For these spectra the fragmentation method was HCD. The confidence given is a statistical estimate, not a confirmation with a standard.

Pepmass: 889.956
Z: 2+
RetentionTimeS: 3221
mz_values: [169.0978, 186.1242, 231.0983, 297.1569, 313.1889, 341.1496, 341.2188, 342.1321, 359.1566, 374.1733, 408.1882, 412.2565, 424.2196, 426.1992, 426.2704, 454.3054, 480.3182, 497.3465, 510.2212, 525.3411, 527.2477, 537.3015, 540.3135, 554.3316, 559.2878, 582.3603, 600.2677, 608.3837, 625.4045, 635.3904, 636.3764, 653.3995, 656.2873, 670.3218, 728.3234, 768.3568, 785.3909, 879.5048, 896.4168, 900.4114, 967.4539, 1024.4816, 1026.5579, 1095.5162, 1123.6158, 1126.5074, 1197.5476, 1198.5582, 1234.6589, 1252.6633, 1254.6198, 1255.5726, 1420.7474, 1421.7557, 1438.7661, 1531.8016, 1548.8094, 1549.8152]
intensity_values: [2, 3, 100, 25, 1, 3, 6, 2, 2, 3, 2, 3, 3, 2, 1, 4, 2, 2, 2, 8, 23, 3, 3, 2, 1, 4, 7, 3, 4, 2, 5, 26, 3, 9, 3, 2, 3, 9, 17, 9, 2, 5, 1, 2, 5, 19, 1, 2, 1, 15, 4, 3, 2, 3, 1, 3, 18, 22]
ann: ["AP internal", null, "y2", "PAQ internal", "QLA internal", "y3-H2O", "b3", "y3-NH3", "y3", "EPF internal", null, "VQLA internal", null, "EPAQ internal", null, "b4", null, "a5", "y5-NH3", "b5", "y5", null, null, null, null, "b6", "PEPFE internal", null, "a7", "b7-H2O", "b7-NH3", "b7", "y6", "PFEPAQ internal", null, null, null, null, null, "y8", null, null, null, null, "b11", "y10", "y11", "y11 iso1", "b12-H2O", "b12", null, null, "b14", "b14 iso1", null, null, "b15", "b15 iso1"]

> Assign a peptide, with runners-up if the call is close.
LVQLAGAPEPFEPAQPD, probability 0.99